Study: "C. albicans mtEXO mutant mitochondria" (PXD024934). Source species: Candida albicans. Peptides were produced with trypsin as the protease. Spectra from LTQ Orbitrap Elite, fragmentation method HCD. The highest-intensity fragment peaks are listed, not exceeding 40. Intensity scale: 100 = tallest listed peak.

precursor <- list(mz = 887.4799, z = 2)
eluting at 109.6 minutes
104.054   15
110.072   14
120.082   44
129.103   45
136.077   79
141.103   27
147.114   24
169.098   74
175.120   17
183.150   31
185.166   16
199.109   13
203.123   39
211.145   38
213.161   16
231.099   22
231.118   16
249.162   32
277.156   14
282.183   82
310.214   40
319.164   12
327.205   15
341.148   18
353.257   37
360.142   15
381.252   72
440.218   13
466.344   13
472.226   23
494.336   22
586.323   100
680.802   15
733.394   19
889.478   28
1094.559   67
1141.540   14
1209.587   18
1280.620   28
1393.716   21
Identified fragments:
F immonium	120.082
y1-18	129.103
Y immonium	136.077
a2	141.103
y1	147.114
b2	169.098
internal PI-28	183.150
internal IV-28	185.166
internal PT	199.109
internal PI	211.145
internal IV	213.161
b3	282.183
internal PIV	310.214
internal PEN	341.148
a4	353.257
b4	381.252
internal PENV	440.218
a5	466.344
b5	494.336
y5	586.323
y6	733.394
y9	1094.559
y10	1209.587
y11	1280.620
y12	1393.716
Assignment: APIVIADPTYFPENVK - firm, 99%
Mods: none | Monoisotopic mass: 1772.9349 Da | Intensity explained: 77% | Backbone bonds with an ion: 9 of 15 | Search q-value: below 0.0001 | Protein match: Rab GDP dissociation inhibitor (GDI1, A0A1D8PFX8) | Taxon: Candida albicans | Precursor neutral mass: 1772.945 Da